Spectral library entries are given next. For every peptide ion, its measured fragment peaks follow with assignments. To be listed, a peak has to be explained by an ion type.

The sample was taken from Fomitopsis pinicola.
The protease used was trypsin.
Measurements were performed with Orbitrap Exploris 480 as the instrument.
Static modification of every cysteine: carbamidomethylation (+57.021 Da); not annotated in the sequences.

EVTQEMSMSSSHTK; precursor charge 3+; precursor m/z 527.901
995.424; 287 y9
864.386; 473 y8
777.355; 172 y7
646.312; 842 y6
628.299; 264 y6-H2O
559.281; 271 y5
385.220; 176 y3
359.157; 302 internal-TQE
312.155; 170 b3-H2O
211.107; 245 b2-H2O
201.123; 999 a2
147.113; 490 y1
130.086; 264 y1-NH3
129.102; 997 y1-H2O
Probability correct: 0.99

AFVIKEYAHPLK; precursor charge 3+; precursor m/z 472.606
985.562; 143 y8
857.453; 163 y7
839.425; 172 y7-H2O
728.404; 146 y6
493.275; 378 y8 2+
357.249; 223 y3
260.193; 131 y2
219.112; 301 b2
191.118; 534 a2
147.113; 370 y1
136.076; 545 imm(Y)
130.086; 168 y1-NH3
129.102; 999 y1-H2O
120.081; 977 imm(F)
Probability correct: 0.99